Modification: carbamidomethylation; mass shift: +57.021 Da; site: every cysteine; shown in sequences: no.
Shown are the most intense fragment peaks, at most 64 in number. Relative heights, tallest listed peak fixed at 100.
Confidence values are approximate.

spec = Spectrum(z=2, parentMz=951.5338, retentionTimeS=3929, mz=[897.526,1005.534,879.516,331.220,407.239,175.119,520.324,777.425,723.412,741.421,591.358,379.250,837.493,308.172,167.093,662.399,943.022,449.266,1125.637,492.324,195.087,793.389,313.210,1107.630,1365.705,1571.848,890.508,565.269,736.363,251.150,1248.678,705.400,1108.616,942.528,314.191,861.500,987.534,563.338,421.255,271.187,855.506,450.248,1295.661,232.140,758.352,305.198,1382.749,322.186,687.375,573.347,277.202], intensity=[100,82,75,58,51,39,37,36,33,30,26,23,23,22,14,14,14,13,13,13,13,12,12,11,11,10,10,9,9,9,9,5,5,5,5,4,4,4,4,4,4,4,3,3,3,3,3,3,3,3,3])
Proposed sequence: VIGHLAADLDPLGLADRR
Match probability: 50%
Lower-ranked matches: VIGHLAADLDPLGIADRR, probability 50%
Measured neutral mass: 1901.053 Da
Peak assignments, taking the likeliest candidate:
m/z 167.093: int(GH-CO)
m/z 175.119: y1+
m/z 195.087: int(GH)
m/z 251.150: int(HL)
m/z 308.172: int(IGH)
m/z 313.210: y2-H2O+
m/z 314.191: y2-NH3+
m/z 322.186: int(HLA)
m/z 331.220: y2+
m/z 407.239: b4+
m/z 421.255: int(IGHL)
m/z 520.324: b5+
m/z 573.347: b6-H2O+
m/z 591.358: b6+
m/z 662.399: b7+
m/z 777.425: b8+
m/z 879.516: y8-H2O+
m/z 890.508: b9+
m/z 897.526: y8+
m/z 942.528: precursor-H2O++
m/z 943.022: precursor-NH3++
m/z 987.534: b10-H2O+
m/z 1005.534: b10+
m/z 1107.630: y10-H2O+
m/z 1108.616: y10-NH3+
m/z 1125.637: y10+
m/z 1365.705: y13-NH3+
m/z 1382.749: y13+
m/z 1571.848: b16+

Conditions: The sample derives from Hyphomicrobium sp. MC8b. Recorded for this sample: strain: MC8b; material: cells; medium: mineral minimal medium; time: exponential phase; genome: PRJEB40967. The digest was prepared with trypsin. MS used: Q Exactive HF.